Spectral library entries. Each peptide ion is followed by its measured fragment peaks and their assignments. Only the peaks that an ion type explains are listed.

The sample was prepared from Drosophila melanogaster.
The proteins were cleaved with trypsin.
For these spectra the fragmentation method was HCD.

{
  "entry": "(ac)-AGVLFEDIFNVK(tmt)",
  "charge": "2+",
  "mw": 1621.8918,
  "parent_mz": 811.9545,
  "masses": [120.081, 171.076, 230.170, 233.165, 242.150, 245.076, 249.123, 261.160, 262.119, 270.145, 277.118, 376.275, 383.229, 392.145, 475.345, 589.386, 736.457],
  "heights": [347, 126, 476, 229, 641, 60, 65, 161, 76, 999, 150, 367, 142, 158, 116, 108, 135],
  "label": ["immonium F", "b2", "cleaved tag", "int(LF-28)", "a3", "int(ED)", "int(FE-28)", "int(LF)", "int(FN)", "b3", "int(FE)", "y1", "b4", "int(FED)", "y2", "y3", "y4"]
}
Certainty: confident

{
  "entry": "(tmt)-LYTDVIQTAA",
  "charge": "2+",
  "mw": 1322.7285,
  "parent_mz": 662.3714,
  "masses": [136.076, 145.097, 161.092, 173.092, 212.103, 230.114, 230.170, 242.151, 262.140, 315.260, 343.255, 506.319, 589.357, 607.368, 704.385, 722.394, 793.469, 821.463, 906.552, 934.548],
  "heights": [58, 81, 40, 76, 120, 20, 144, 25, 16, 44, 117, 65, 19, 36, 19, 999, 70, 507, 24, 134],
  "label": ["immonium Y", "int(TA-28)", "y2", "int(TA)", "int(QT-18)", "int(QT)", "cleaved tag", "int(IQ)", "y3", "a1", "b1", "b2", "b3-18", "b3", "b4-18", "b4", "a5", "b5", "a6", "b6"]
}
Certainty: confident